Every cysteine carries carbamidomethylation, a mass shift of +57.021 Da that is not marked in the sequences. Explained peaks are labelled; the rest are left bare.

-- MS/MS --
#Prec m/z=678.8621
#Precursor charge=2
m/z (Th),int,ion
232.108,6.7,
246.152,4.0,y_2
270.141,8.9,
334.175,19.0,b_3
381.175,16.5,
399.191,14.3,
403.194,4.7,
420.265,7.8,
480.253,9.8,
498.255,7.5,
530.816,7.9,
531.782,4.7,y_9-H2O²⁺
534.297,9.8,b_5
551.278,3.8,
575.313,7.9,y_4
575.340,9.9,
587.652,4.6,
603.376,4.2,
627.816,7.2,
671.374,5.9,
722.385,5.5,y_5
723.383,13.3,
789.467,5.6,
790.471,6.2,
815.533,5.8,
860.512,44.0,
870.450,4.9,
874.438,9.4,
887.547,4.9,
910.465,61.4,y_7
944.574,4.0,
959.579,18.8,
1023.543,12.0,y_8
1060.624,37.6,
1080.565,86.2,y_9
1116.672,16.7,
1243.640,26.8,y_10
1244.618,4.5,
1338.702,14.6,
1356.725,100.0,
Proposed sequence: LYGLSTFK(+86.04)DAR
Confidence: highly likely
Calculated monoisotopic mass: 1355.7085 Da
Mass error: +0.8 ppm
Share of listed intensity explained: 37%
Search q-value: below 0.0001
Protein's organism: Mus musculus

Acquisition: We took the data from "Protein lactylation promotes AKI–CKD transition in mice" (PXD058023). Material from Mus musculus was analysed. Sample details: material: kidney. Proteolysis: trypsin. MS/MS acquired on timsTOF Pro. Processing: isotope clusters collapsed and converted to charge 1; other peaks left as measured.